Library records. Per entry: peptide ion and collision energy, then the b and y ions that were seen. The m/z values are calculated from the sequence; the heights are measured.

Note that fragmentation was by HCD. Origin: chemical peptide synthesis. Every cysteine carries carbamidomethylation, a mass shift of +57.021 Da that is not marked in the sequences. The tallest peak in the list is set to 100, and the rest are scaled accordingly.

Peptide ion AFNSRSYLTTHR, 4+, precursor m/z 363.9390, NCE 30
156.593 7 y2++
175.119 44 y1+
207.116 9 y3++
219.113 6 b2+
257.640 8 y4++
312.178 28 y2+
314.182 2 y5++
412.214 4 y10+++
413.226 59 y3+
470.238 7 b8++
514.273 100 y4+
517.281 5 y8++
560.797 36 y9++
617.818 62 y10++
627.357 17 y5+
790.421 2 y6+
826.384 2 b7+
877.453 4 y7+

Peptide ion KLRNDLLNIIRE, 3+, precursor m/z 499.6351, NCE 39
148.060 3 y1+
256.669 2 b4++
304.162 13 y2+
314.182 54 b5++
370.724 20 b6++
398.287 2 b3+
417.246 44 y3+
427.266 8 b7++
484.288 3 b8++
512.330 3 b4+
530.330 38 y4+
627.357 74 b5+
628.359 21 y10++
644.373 100 y5+
684.902 16 y11++
740.441 35 b6+
757.457 26 y6+
853.525 6 b7+
870.541 6 y7+
967.568 4 b8+

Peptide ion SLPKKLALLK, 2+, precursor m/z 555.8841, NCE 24
147.113 4 y1+
201.123 6 b2+
260.197 2 y2+
455.826 100 y8++
512.368 1 y9++
557.402 2 y5+
685.497 4 y6+
813.592 2 y7+
851.571 2 b8+
910.645 14 y8+
964.655 4 b9+

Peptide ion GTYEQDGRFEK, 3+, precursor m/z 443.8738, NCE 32
147.113 60 y1+
159.076 63 b2+
318.677 77 y5++
376.190 17 y6++
440.220 52 y7++
504.741 89 y8++
579.325 3 y4+
586.273 100 y9++
592.254 2 b10++
636.346 68 y5+
751.373 85 y6+
879.432 69 y7+
1008.474 25 y8+

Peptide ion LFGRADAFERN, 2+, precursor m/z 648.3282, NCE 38
133.061 17 y1+
261.160 34 b2+
289.162 37 y2+
474.282 28 b4+
504.251 13 b9++
518.252 11 y9++
565.273 15 y4+
582.301 51 b10++
636.310 80 y5+
660.346 100 b6+
731.383 41 b7+
751.337 24 y6+
822.374 41 y7+
878.452 36 b8+
1007.495 41 b9+

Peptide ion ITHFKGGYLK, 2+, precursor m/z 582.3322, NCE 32
147.113 30 y1+
215.139 7 b2+
260.197 10 y2+
352.198 19 b3+
423.260 2 y3+
452.737 4 b8++
475.266 100 y8++
480.282 2 y4+
499.266 9 b4+
509.279 4 b9++
525.790 52 y9++
537.303 18 y5+
627.361 2 b5+
665.398 25 y6+
684.383 3 b6+
741.404 3 b7+
812.466 45 y7+
904.468 11 b8+
949.525 20 y8+
1017.552 10 b9+
1050.573 5 y9+

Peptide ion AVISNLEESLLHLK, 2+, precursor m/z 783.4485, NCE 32
147.113 17 y1+
171.113 100 b2+
260.197 26 y2+
284.197 39 b3+
371.229 13 b4+
397.256 75 y3+
485.272 11 b5+
510.340 31 y4+
541.316 7 y9++
598.356 21 b6+
623.424 16 y5+
641.854 26 y11++
698.396 24 y12++
710.456 36 y6+
727.398 1 b7+
747.930 1 y13++
839.499 49 y7+
856.441 2 b8+
943.473 1 b9+
968.541 91 y8+
1056.557 1 b10+
1081.625 41 y9+
1195.668 36 y10+
1282.700 87 y11+
1306.700 4 b12+
1395.784 25 y12+
1419.784 2 b13+

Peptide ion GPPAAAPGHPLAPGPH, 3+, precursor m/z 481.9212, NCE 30
155.081 76 b2+
156.077 8 y1+
252.134 14 b3+
253.130 13 y2+
310.151 7 y3+
323.171 10 b4+
344.692 11 y7++
394.208 6 b5+
407.204 64 y4+
413.222 5 y8++
465.246 4 b6+
478.241 16 y5+
490.259 67 y10++
525.778 26 y11++
561.296 22 y12++
562.298 3 b7+
591.325 3 y6+
596.815 20 y13++
645.341 100 y14++
688.378 61 y7+
756.379 3 b9+
825.437 4 y8+
882.458 7 y9+
979.511 58 y10+
1037.553 6 b12+
1050.548 6 y11+
1121.585 5 y12+
1192.622 2 y13+